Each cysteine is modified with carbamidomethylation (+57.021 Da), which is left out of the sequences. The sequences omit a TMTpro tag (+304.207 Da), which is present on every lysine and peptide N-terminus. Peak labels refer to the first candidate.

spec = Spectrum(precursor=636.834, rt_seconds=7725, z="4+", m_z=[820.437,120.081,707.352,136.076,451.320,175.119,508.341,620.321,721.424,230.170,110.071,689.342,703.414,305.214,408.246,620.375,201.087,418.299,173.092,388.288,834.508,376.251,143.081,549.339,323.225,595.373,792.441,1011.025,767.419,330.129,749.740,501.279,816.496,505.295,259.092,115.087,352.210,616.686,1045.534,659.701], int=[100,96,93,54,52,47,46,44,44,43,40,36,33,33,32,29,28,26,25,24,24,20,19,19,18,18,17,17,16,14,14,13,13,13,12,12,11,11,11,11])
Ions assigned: [(120.081, "imm(F)"), (136.076, "imm(Y)"), (451.320, "y1"), (508.341, "y2"), (721.424, "b4"), (703.414, "b4-H2O"), (305.214, "whole tag"), (620.375, "b3"), (418.299, "b1"), (834.508, "b5"), (549.339, "b2"), (595.373, "y3"), (767.419, "y5"), (816.496, "b5-H2O")]
Possible peptides: {"LMATLFSSYATADTGDSGK": "secure, 99%"}
Modified residues: only the fixed ones | Molecular formula: C99[13C]14H180N22[15N]4O37S | Explained intensity: 41% | Cleavages seen: 9 of 18 | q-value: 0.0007 | Observed mass: 2543.307 Da

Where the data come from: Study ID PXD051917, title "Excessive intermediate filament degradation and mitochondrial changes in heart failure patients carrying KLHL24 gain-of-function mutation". The specimen is from Homo sapiens. The digest was prepared with trypsin. These are HCD spectra acquired on Orbitrap Exploris 480.